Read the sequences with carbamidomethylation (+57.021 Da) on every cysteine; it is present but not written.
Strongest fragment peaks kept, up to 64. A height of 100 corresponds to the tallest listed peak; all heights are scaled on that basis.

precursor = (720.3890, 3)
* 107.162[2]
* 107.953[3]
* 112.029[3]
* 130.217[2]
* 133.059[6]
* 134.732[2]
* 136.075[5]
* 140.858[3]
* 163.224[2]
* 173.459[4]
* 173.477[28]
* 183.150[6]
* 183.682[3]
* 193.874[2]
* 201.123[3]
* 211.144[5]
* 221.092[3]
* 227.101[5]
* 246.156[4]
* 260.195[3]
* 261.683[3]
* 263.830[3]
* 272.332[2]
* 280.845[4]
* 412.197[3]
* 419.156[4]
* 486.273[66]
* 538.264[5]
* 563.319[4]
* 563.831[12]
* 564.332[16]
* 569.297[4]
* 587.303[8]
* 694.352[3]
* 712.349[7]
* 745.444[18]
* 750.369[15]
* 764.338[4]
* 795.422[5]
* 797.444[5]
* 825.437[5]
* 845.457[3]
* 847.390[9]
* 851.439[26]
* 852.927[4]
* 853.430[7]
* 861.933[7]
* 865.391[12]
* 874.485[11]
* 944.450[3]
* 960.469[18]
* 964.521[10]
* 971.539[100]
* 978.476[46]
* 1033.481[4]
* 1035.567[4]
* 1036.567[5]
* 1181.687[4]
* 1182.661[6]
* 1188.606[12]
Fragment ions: 260.195 (y2), 745.444 (y7), 874.485 (y8), 971.539 (y9), 486.273 (y9(2+)), 764.338 (b6), 865.391 (b7), 978.476 (b8), 538.264 (b9(2+)), 1188.606 (b10), 960.469 (b8-H2O), 201.123 (a2), 183.150 (int. LP-CO), 211.144 (int. LP), 227.101 (int. PE), 136.075 (imm. Y)
Sequence: DIYKDETLPIPEGVTVEIK
Chance of being right: 90%
Lower-ranked matches: none
Monoisotopic mass: 2158.1409 Da; Precursor mass error: +2.0 ppm; Matched intensity: 55%; Cleavages seen: 8 of 18; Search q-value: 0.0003; Protein match: 60S ribosomal protein L9 (rpl9a, B6JW59); Location: 4-22; Taxon: Schizosaccharomyces japonicus; Order taken from the database: D1-E6, G13-E17, I18-K19

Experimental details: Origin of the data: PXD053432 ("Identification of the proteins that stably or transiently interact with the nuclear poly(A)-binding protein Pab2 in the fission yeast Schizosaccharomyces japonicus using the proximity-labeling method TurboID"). Sampled organism(s): Schizosaccharomyces japonicus. Protease for the digest: trypsin. Recorded with HCD fragmentation (instrument: Orbitrap Fusion).